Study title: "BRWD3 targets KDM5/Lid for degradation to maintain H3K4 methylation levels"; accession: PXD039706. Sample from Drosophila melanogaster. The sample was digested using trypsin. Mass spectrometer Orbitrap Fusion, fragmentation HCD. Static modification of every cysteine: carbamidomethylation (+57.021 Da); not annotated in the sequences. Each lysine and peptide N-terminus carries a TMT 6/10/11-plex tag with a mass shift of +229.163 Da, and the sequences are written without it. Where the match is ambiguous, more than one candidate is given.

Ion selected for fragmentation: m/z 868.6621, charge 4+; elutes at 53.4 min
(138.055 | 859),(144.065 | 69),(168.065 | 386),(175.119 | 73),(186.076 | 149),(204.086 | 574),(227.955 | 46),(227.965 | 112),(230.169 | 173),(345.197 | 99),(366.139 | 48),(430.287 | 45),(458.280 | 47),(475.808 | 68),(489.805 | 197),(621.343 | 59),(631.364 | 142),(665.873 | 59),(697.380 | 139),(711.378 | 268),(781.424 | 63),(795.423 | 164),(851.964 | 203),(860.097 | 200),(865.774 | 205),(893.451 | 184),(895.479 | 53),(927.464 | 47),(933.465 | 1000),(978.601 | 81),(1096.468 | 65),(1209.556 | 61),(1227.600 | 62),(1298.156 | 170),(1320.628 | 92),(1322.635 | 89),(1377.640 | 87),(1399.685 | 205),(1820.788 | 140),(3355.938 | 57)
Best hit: DIYKPGECPALSANASGCAR with an N-glycan of about 876 Da, composition not settled - 90%
Neutral mass: 3470.619 Da
Fragment ions: 175.119 y1, 345.197 b1, 458.280 b2, 621.343 b3, 978.601 b4, 489.805 b4^2, 631.364 b7^2, 711.378 b8^2, 795.423 b10^2, 851.964 b11^2, 895.479 b12^2, 430.287 a2, 138.055 HexNAc fragment oxonium, 144.065 HexNAc fragment oxonium, 168.065 HexNAc-2H2O oxonium, 186.076 HexNAc-H2O oxonium, 204.086 HexNAc oxonium, 366.139 HexHexNAc oxonium, 865.774 Y0^3, 933.465 Y1^3, 1298.156 Y0^2, 1399.685 Y1^2, 230.169 tag ion